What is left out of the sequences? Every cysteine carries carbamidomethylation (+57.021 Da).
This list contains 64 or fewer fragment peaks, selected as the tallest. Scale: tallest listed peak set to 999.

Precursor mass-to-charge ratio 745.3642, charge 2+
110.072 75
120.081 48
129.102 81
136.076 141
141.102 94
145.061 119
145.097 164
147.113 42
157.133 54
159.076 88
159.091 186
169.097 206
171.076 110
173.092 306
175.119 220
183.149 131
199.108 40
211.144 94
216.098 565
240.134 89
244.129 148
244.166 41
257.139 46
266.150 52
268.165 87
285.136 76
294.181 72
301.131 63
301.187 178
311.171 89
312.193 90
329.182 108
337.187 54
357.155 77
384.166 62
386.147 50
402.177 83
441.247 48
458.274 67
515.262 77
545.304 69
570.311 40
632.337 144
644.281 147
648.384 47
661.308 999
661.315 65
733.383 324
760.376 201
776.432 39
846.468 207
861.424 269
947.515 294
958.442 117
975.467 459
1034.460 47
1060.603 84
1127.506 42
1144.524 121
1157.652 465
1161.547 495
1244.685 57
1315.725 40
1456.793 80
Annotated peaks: y(1) +R 175.119, y(5) 661.308, y(6) +V 760.376, y(7) +T 861.424, y(8) +N 975.467, y(9) +W 1161.547, b(2) +SG 145.061, b(3) +A 216.098, b(4) +I 329.182, b(5) +W 515.262, y(5)-NH3 644.281, y(8)-NH3 958.442, y(9)-NH3 1144.524, b(4)-H2O 311.171, a(4) 301.187, int(WN) 301.131, int(WNT-H2O) 384.166, int(PCQ) 386.147, int(WNT) 402.177, W immonium 159.091
Putative IDs:
#1 SGAIWNTVPCQTR (almost certain)
PTMs: only the fixed ones | Formula: C63H100N20O20S | Error: -0.3 ppm | Explained intensity: 50% | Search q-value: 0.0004 | Neutral mass: 1488.714 Da

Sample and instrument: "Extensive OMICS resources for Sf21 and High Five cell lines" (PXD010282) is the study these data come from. Species in the dataset: Spodoptera frugiperda and Trichoplusia ni. Sample conditions: strain: Sf21; material: cells; extract: tryptic peptides, high pH reversed-phase prefractionated; method: MaxQuant Andromeda peak list, HCD FTMS. Protease: trypsin. Multiply charged fragments may be listed at their singly charged m/z, since the data were charge-deconvoluted.